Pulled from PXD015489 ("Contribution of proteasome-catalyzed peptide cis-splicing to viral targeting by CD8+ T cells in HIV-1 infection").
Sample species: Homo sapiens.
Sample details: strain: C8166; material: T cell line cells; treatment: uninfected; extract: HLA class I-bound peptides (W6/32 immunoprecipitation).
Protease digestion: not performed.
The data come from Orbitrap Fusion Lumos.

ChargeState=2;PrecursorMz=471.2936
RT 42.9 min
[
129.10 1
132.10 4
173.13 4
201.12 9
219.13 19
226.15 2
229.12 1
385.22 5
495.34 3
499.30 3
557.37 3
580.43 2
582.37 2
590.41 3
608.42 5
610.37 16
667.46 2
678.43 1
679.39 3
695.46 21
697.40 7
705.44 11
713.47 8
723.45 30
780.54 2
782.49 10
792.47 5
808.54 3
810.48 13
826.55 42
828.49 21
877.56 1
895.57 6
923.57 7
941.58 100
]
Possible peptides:
* DIRPKISL	confident, 99%
Modifications: none
Formula: C42H76N12O12
Theoretical neutral mass: 940.5706 Da
Precursor error: +2.2 ppm
Explained intensity: 82%
Bond coverage: 6 of 7
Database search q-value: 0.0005
Protein: E3 ubiquitin-protein ligase DZIP3 (DZIP3, Q86Y13)
Order not fixed by the main ion series: P4-K5
Annotated peaks:
parent: 941.58
y7: 826.55
b6: 723.45
y6-H2O: 695.46
y2: 219.13
b5: 610.37
b7: 810.48
b6-H2O: 705.44
a7: 782.49
a2: 201.12
y6: 713.47
b3: 385.22
b7-H2O: 792.47
y1: 132.10
int. IRPK: 495.34
y5: 557.37
y7-H2O: 808.54
a5: 582.37
int. PK: 226.15
b2: 229.12